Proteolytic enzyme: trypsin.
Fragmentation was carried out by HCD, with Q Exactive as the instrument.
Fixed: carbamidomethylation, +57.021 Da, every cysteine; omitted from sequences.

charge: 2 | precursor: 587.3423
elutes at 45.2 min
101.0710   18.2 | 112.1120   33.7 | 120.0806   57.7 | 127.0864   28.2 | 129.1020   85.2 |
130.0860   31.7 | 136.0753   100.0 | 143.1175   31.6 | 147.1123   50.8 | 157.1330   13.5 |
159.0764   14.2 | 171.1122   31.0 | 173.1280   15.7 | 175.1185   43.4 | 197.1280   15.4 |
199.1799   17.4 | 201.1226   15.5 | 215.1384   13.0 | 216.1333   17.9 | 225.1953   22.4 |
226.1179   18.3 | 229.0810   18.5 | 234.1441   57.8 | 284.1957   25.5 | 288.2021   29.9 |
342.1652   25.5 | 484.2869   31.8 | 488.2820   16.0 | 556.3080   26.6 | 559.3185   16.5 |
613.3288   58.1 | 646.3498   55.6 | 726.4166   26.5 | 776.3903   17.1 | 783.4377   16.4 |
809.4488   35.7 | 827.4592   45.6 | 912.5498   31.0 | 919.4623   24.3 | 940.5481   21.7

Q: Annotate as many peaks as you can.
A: 129.1020 = y1-H2O, 130.0860 = y1-NH3, 147.1123 = y1, 216.1333 = y2-H2O, 234.1441 = y2, 484.2869 = b4, 613.3288 = b5, 726.4166 = b6, 809.4488 = b7-H2O, 827.4592 = b7, 912.5498 = a8, 940.5481 = b8

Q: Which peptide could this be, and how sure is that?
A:
1. RVLDELTLSK	0.99

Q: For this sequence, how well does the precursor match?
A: By calculation the m/z is 587.3455, which means an error of -5.5 ppm.